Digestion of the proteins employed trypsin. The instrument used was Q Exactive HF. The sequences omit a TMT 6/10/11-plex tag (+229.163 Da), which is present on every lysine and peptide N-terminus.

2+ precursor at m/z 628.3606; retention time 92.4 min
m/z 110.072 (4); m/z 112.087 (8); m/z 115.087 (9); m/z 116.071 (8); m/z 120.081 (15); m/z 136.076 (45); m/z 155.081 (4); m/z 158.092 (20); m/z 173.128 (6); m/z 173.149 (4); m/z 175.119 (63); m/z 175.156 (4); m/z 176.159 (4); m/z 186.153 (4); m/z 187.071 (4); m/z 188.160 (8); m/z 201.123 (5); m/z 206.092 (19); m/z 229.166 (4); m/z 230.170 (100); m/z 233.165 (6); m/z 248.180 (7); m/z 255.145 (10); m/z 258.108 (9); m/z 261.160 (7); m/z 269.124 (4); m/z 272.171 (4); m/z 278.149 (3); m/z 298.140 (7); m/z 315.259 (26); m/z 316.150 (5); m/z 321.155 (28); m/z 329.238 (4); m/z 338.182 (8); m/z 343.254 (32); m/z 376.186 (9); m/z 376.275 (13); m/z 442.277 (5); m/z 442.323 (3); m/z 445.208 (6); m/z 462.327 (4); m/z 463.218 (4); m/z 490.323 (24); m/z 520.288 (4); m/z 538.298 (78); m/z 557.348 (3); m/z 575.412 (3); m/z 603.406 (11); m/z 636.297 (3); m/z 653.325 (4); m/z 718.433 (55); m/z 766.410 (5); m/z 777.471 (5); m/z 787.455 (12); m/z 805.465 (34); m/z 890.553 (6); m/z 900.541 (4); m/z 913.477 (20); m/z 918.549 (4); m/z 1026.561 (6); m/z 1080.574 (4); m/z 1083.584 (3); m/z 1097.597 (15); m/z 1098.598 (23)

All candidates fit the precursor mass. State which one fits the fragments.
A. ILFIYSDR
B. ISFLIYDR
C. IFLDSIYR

Best fit: C
Matched b and y ions: 5 for A, 3 for B and 12 for C.

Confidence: high
Assigned peaks: 112.087 is imm R-NH3, 120.081 is imm F, 136.076 is imm Y, 158.092 is y1-NH3, 173.128 is int SI-CO, 175.119 is y1, 201.123 is int SI, 230.170 is whole tag, 233.165 is int FL-CO, 261.160 is int FL, 298.140 is int LDS-H2O, 315.259 is a1, 316.150 is int LDS, 321.155 is y2-NH3, 338.182 is y2, 343.254 is b1, 376.186 is int FLD, 462.327 is a2, 463.218 is int FLDS, 490.323 is b2, 520.288 is y4-H2O, 538.298 is y4, 575.412 is a3, 603.406 is b3, 636.297 is y5-NH3, 653.325 is y5, 718.433 is b4, 766.410 is y6, 777.471 is a5, 787.455 is b5-H2O, 805.465 is b5, 890.553 is a6, 900.541 is b6-H2O, 913.477 is y7, 918.549 is b6